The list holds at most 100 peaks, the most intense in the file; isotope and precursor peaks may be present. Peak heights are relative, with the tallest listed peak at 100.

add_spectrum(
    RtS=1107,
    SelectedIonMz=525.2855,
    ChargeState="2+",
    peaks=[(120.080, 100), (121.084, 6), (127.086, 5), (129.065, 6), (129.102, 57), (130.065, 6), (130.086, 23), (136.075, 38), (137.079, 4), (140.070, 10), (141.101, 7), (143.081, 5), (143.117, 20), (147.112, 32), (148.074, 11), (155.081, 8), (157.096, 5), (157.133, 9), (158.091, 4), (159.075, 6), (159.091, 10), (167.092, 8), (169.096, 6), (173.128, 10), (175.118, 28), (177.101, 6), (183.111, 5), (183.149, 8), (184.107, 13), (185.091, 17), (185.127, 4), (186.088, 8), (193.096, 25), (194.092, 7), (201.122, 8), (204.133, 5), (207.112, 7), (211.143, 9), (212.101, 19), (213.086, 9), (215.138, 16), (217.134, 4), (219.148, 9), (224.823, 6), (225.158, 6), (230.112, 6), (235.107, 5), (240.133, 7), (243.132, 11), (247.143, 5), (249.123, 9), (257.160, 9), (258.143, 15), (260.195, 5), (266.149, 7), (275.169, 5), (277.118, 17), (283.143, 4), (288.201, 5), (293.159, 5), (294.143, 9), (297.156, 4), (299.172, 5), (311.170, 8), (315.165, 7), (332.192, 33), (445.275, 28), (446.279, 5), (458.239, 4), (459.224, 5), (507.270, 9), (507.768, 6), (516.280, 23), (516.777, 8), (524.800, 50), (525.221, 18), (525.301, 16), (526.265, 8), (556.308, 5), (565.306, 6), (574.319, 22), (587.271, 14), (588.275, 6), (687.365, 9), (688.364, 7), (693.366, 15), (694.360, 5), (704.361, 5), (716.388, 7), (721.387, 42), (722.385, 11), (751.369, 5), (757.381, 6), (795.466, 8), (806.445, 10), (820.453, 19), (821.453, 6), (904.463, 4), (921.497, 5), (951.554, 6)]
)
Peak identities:
  147.112 y(1)
  275.169 y(2)
  332.192 y(3)
  445.275 y(4)
  574.319 y(5)
  721.387 y(6)
  820.453 y(7)
  921.497 y(8)
  230.112 b(2)
  129.102 y(1)-H2O
  130.086 y(1)-NH3
  257.160 y(2)-H2O
  258.143 y(2)-NH3
  315.165 y(3)-NH3
  556.308 y(5)-H2O
  704.361 y(6)-NH3
  904.463 y(8)-NH3
  212.101 b(2)-H2O
  213.086 b(2)-NH3
  311.170 b(3)-H2O
  458.239 b(4)-H2O
  459.224 b(4)-NH3
  757.381 b(7)-H2O
  516.280 prec-H2O++
  299.172 IGQ internal
  120.080 imm F
  121.084 imm F isotope
  446.279 y(4) isotope
  516.777 prec-H2O++ isotope
  722.385 y(6) isotope
  821.453 y(7) isotope
Candidates, best first:
#1 QTVFEIGQK (very high)
Modified residues: none
Chemical formula: C47H76N12O15
Calculated mass: 1048.5553 Da
Order taken from the database: none

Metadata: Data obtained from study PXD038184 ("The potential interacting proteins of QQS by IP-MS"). Organism: Arabidopsis thaliana. The study looks for proteins that interact with QQS during Arabidopsis pollen development. Anther proteins from wild type and from plants overexpressing tagged QQS (35S:QQS-Flag or 35S:QQS-GFP) at flower stages 12-15 were immunoprecipitated with anti-Flag or GFP-Trap beads and analysed by mass spectrometry. Recorded for this sample: material: anthers; time: flower stage 12-15; extract: immunoprecipitate. Peptides were generated by digestion with trypsin. Instrument: LTQ, HCD.